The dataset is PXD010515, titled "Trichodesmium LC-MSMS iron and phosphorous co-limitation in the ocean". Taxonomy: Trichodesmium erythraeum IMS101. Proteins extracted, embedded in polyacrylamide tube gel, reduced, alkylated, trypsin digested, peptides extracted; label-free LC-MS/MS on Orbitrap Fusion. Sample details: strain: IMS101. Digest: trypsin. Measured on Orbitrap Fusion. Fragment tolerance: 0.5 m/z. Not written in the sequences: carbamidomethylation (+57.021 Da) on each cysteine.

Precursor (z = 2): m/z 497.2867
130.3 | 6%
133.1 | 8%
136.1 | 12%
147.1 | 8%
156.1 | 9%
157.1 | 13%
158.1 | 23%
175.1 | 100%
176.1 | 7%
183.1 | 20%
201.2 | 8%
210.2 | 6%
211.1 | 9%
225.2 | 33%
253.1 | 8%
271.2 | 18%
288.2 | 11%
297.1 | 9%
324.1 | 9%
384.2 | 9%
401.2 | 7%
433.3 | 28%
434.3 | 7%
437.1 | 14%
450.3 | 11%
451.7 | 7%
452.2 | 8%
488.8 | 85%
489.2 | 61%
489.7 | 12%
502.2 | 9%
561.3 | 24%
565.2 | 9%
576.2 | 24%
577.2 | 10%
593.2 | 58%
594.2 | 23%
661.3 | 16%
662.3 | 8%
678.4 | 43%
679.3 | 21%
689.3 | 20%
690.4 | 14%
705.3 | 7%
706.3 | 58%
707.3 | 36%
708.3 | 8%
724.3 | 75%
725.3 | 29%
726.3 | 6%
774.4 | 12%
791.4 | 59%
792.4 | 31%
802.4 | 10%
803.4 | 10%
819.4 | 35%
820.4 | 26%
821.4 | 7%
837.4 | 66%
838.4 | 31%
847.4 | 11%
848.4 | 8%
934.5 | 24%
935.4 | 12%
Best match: RIYCLLR - 0.99
PTMs: only the fixed ones; Formula: C44H76N14O10S; Observed mass: 992.559 Da
Peak assignments: y1+ = 175.1; y5+ = 724.3; y6+ = 837.4; precursor-NH3++ = 489.2; b4+ = 593.2; b5+ = 706.3; b6+ = 819.4; y6+ isotope = 838.4; y5+ isotope = 725.3; b3+ = 433.3; y4+ = 561.3; b4-NH3+ = 576.2; b4+ isotope = 594.2; y1-NH3+ = 158.1; b5-NH3+ = 689.3; y2-NH3+ = 271.2; y1-H2O+ = 157.1; imm(Y) = 136.1; y2+ = 288.2; b4-NH3+ isotope = 577.2; b6-NH3+ = 802.4; a4+ = 565.2; y3-NH3+ = 384.2; b2-NH3+ = 253.1; y3+ = 401.2; b3+ isotope = 434.3